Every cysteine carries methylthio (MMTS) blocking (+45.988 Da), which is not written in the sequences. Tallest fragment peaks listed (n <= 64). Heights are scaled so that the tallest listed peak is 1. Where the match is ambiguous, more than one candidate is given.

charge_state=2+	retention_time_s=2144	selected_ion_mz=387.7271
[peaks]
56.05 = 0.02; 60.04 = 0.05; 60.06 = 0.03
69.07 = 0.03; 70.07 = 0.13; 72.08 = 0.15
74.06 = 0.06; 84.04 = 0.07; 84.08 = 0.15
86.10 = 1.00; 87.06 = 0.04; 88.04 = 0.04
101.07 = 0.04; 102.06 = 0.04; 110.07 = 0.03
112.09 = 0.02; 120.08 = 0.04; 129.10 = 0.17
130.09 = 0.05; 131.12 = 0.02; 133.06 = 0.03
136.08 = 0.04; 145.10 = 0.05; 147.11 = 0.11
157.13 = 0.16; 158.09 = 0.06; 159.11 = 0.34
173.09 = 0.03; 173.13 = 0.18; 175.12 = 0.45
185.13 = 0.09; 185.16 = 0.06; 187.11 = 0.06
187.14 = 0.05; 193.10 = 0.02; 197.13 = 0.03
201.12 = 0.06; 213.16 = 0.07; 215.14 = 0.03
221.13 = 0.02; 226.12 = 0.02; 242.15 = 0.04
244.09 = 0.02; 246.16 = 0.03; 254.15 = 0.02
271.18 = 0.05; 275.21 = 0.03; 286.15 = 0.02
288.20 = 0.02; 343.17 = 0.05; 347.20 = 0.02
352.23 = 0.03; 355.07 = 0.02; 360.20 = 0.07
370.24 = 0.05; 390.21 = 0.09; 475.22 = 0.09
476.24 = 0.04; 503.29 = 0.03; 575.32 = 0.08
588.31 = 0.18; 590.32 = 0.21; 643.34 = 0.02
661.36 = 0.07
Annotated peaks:
60.04,Imm-S
84.04,Imm-Q-17
86.10,Imm-L/I
101.07,Imm-Q
112.09,Imm-R-17
157.13,a2
158.09,y1-17
173.13,int(SI-28)
175.12,y1
185.13,b2
201.12,int(SI)
254.15,b3-18
286.15,y2-17
390.21,y3
503.29,y4
590.32,y5
661.36,y6
Top candidate: LASISQR (confidence 99%)
PTMs: none
Monoisotopic mass: 773.4396 Da
Precursor error: +0.1 ppm
Matched intensity: 48%
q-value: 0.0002
Neutral mass: 773.440 Da
Order not fixed by the main ion series: S5-Q6

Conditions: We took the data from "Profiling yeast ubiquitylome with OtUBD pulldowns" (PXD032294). The sample is from Saccharomyces cerevisiae. Digested with trypsin. MS/MS acquired on Q Exactive.